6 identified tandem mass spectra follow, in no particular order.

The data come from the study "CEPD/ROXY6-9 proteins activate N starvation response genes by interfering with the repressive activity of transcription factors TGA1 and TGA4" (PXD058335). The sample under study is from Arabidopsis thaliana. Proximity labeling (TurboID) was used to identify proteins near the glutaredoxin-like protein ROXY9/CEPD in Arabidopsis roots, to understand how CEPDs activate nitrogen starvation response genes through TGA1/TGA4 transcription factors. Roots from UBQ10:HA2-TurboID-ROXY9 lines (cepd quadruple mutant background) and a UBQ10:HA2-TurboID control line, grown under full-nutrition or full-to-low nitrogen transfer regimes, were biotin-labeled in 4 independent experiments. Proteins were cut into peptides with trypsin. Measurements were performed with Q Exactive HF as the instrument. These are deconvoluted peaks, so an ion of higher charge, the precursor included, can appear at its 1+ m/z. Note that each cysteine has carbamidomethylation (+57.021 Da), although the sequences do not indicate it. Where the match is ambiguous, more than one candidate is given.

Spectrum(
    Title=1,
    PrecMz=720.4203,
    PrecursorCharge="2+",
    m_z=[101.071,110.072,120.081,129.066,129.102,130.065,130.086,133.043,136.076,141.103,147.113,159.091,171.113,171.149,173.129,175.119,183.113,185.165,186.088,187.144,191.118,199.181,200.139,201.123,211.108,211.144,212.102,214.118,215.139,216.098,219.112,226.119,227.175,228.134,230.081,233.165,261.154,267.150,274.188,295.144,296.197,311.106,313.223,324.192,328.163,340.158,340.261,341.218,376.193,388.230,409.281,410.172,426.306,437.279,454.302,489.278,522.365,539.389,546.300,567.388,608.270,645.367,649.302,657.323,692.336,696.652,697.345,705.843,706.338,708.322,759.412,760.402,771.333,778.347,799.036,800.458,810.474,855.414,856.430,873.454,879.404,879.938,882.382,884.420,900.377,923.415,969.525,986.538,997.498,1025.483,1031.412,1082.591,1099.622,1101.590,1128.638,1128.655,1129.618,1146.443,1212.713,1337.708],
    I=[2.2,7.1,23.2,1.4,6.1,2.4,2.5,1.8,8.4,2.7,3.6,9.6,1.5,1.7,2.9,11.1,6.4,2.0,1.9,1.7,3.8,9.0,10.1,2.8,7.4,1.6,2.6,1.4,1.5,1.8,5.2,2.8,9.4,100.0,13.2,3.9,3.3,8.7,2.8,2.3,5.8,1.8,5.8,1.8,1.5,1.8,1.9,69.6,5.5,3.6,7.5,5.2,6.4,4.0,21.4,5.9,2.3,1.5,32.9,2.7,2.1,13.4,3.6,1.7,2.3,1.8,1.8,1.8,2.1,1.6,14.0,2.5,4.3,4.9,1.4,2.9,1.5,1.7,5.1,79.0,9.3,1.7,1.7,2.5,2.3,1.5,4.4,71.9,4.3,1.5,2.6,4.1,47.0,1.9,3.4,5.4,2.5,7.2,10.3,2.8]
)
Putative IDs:
* LNILINNVGTNVR, very high, 99%
Measured neutral mass: 1438.826 Da
Peak labels: y_1 at 175.119 | IL-28 internal at 199.181 | a_2 at 200.139 | b_2-17 at 211.108 | NV internal at 214.118 | TN internal at 216.098 | IL internal at 227.175 | b_2 at 228.134 | y_2 at 274.188 | a_3 at 313.223 | b_3-17 at 324.192 | NNV internal at 328.163 | ILI internal at 340.261 | b_3 at 341.218 | y_3 at 388.230 | a_4 at 426.306 | b_4-17 at 437.279 | b_4 at 454.302 | y_4 at 489.278 | a_5 at 539.389 | y_5 at 546.300 | b_5 at 567.388 | y_6 at 645.367 | y_7 at 759.412 | y_8-17 at 856.430 | y_8 at 873.454 | y_9 at 986.538 | y_10-17 at 1082.591 | y_10 at 1099.622 | y_11 at 1212.713

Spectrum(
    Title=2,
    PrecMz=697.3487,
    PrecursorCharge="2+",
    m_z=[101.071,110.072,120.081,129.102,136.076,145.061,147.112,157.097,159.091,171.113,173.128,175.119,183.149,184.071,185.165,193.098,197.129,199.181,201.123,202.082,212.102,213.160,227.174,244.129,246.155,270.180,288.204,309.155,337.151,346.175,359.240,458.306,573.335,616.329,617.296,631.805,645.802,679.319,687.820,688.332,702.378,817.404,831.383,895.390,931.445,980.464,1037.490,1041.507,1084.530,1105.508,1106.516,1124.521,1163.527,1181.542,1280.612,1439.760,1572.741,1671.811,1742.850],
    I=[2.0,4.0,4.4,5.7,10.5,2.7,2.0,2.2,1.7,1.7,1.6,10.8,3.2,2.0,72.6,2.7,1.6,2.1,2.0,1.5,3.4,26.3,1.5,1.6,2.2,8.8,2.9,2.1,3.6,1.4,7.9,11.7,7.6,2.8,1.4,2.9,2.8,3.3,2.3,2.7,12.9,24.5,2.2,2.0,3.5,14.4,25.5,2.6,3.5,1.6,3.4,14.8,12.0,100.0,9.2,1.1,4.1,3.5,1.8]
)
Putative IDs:
* LVGSGYDEDVALR, very high, 99%
Measured neutral mass: 1392.683 Da
Peak labels: VG-28 internal at 129.102 | immonium Y at 136.076 | GS internal at 145.061 | VG internal at 157.097 | VA internal at 171.113 | y_1 at 175.119 | GSG-18 internal at 184.071 | a_2 at 185.165 | GSG internal at 202.082 | b_2 at 213.160 | VGS internal at 244.129 | b_3 at 270.180 | y_2 at 288.204 | y_3 at 359.240 | y_4 at 458.306 | y_5 at 573.335 | y_12-18^2 at 631.805 | y_6 at 702.378 | y_7 at 817.404 | y_8 at 980.464 | y_9 at 1037.490 | y_10 at 1124.521 | y_11-18 at 1163.527 | y_11 at 1181.542 | y_12 at 1280.612

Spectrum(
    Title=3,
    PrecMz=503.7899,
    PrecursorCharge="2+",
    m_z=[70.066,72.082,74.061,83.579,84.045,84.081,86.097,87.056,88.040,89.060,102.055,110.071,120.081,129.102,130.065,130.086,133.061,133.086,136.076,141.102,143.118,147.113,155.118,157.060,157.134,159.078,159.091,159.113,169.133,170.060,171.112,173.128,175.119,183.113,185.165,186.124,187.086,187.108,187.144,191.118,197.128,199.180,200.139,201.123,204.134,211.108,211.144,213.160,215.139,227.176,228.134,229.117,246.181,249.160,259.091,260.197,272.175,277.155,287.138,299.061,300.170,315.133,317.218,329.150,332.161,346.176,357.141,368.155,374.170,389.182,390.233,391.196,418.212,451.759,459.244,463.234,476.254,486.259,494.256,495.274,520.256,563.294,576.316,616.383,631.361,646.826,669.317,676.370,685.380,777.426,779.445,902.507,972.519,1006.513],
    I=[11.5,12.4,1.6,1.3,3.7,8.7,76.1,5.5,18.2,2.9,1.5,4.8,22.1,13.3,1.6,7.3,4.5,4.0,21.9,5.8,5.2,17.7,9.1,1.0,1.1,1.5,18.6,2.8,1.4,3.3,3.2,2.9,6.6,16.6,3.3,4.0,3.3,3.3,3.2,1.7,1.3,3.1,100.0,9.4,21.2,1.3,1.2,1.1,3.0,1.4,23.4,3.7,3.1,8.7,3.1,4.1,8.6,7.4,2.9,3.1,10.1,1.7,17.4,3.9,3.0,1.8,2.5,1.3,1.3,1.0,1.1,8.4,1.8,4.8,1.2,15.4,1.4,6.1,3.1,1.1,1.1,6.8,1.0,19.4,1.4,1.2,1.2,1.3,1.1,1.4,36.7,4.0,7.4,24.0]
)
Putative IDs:
* NLYIWIGK, high, 95%
Measured neutral mass: 1005.565 Da
Peak labels: immonium K-17 at 84.081 | immonium L/I at 86.097 | a_1 at 87.056 | y_1-18 at 129.102 | y_1-17 at 130.086 | immonium Y at 136.076 | IG-28 internal at 143.118 | y_1 at 147.113 | immonium W at 159.091 | IG internal at 171.112 | y_2-18 at 186.124 | y_2-17 at 187.108 | a_2 at 200.139 | y_2 at 204.134 | b_2-17 at 211.108 | b_2 at 228.134 | LY-28 internal at 249.160 | IW-28 internal at 272.175 | LY internal at 277.155 | IW internal at 300.170 | y_3 at 317.218 | b_3-17 at 374.170 | b_3 at 391.196 | YIW internal at 463.234 | precursor-17^2 at 495.274 | LYIW internal at 576.316 | y_5 at 616.383 | y_6 at 779.445

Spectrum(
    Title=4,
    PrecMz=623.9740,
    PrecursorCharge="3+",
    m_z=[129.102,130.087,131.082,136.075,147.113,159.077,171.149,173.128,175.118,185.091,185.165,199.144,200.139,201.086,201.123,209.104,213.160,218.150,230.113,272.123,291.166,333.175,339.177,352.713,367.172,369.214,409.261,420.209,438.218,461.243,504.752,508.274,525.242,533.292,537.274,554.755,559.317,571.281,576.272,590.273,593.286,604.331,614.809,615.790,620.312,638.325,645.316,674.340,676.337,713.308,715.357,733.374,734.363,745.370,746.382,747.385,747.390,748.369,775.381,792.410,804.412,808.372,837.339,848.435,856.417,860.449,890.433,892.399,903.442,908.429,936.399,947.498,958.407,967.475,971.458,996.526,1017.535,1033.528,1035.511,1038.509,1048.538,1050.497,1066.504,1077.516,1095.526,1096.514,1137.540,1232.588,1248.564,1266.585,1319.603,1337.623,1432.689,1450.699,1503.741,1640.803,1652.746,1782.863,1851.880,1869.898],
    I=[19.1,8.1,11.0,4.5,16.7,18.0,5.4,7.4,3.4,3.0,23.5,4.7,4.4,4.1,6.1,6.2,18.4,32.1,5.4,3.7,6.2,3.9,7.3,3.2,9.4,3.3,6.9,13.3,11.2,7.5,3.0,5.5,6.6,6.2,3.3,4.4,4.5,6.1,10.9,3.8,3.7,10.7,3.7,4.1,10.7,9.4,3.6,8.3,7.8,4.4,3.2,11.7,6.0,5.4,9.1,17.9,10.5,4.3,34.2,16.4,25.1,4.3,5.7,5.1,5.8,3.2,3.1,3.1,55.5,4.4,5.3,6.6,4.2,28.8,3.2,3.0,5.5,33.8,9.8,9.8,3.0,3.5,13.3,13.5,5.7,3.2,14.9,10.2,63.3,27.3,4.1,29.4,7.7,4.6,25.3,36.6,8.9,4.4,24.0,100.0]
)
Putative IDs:
* SAAHASLHQYAEALSDAK, very high, 99%
Measured neutral mass: 1868.900 Da
Peak labels: y_1-18 at 129.102 | y_1-17 at 130.087 | a_2 at 131.082 | immonium Y at 136.075 | y_1 at 147.113 | b_2 at 159.077 | y_2-18 at 200.139 | AE internal at 201.086 | y_2-17 at 201.123 | AH internal at 209.104 | y_2 at 218.150 | b_3 at 230.113 | AEA internal at 272.123 | y_3 at 333.175 | a_4 at 339.177 | b_4 at 367.172 | y_4 at 420.209 | b_6 at 525.242 | y_5 at 533.292 | y_16^3 at 571.281 | y_6 at 604.331 | b_7-18 at 620.312 | b_7 at 638.325 | y_7-18 at 715.357 | y_7 at 733.374 | a_8 at 747.390 | b_8 at 775.381 | y_8 at 804.412 | y_16^2 at 856.417 | b_9 at 903.442 | y_9 at 967.475 | a_10 at 1038.509 | b_10 at 1066.504 | y_10-18 at 1077.516 | y_10 at 1095.526 | b_11 at 1137.540 | y_11 at 1232.588 | b_12-18 at 1248.564 | b_12 at 1266.585 | b_13-18 at 1319.603 | b_13 at 1337.623 | y_13 at 1432.689 | b_14 at 1450.699 | y_14 at 1503.741 | y_15 at 1640.803 | b_16 at 1652.746 | y_17 at 1782.863 | precursor at 1869.898

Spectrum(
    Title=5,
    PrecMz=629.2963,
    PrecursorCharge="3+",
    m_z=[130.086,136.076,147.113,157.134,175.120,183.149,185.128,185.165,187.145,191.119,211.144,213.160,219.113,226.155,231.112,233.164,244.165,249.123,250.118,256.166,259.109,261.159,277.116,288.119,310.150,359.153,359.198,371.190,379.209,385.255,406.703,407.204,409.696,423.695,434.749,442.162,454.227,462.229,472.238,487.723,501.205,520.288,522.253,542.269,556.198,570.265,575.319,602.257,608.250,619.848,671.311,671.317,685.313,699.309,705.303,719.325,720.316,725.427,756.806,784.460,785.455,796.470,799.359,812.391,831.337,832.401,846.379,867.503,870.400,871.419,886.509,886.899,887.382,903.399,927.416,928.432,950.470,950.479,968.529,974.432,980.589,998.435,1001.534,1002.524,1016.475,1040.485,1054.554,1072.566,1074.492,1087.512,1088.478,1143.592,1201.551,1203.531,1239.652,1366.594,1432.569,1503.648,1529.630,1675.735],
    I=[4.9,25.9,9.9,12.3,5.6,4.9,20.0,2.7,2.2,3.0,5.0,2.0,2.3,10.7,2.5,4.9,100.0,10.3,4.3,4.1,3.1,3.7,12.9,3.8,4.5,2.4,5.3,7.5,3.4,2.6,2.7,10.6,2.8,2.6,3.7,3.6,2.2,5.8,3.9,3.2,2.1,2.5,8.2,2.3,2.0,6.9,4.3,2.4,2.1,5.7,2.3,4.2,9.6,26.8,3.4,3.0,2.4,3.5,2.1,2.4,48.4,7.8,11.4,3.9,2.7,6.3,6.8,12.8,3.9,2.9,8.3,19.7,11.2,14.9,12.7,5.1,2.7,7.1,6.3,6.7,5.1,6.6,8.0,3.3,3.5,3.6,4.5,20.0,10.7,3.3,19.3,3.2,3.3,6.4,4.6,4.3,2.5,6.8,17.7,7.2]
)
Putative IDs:
* IPTAHYEFGANYYDPK, very high, 99%
Measured neutral mass: 1884.867 Da
Peak labels: y_1-17 at 130.086 | immonium Y at 136.076 | y_1 at 147.113 | a_2 at 183.149 | b_2 at 211.144 | y_2-18 at 226.155 | y_2 at 244.165 | TAH internal at 310.150 | y_3 at 359.198 | b_7^2 at 406.703 | PTAH internal at 407.204 | YYD internal at 442.162 | AHYE internal at 501.205 | b_5 at 520.288 | y_4 at 522.253 | PTAHY internal at 570.265 | y_5 at 685.313 | PTAHYE internal at 699.309 | y_6 at 799.359 | b_7 at 812.391 | y_7 at 870.400 | y_15^2 at 886.899 | y_8 at 927.416 | b_9 at 1016.475 | y_9 at 1074.492 | b_10 at 1087.512 | b_11 at 1201.551 | y_10 at 1203.531 | y_11 at 1366.594 | y_12 at 1503.648 | y_14 at 1675.735

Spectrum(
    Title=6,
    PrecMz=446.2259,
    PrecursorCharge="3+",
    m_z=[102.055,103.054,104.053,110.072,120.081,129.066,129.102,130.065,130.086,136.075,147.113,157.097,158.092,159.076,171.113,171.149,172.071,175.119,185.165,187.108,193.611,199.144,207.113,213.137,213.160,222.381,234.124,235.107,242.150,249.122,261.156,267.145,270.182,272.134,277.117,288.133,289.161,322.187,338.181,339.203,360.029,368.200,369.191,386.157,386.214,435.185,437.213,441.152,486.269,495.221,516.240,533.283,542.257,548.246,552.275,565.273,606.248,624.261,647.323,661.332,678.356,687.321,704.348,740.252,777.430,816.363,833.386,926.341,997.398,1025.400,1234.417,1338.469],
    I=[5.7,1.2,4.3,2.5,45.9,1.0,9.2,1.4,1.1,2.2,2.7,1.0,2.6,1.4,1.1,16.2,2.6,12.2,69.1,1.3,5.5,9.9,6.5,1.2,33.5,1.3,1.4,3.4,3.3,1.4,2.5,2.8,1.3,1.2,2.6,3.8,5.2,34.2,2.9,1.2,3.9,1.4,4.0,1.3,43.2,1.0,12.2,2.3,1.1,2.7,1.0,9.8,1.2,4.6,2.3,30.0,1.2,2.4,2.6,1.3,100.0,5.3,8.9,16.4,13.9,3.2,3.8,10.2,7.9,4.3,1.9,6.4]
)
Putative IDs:
* VVASFEGNFPNR, very high, 99%
Measured neutral mass: 1335.656 Da
Peak labels: immonium E at 102.055 | immonium F at 120.081 | y_1-17 at 158.092 | a_2 at 171.149 | y_1 at 175.119 | y_3^2 at 193.611 | b_2 at 199.144 | y_4^2 at 267.145 | b_3 at 270.182 | y_2-17 at 272.134 | y_2 at 289.161 | b_4-18 at 339.203 | y_3-17 at 369.191 | y_3 at 386.214 | ASFE internal at 435.185 | b_5-18 at 486.269 | y_4 at 533.283 | y_5 at 647.323 | y_6-17 at 687.321 | y_6 at 704.348 | y_7-17 at 816.363 | y_7 at 833.386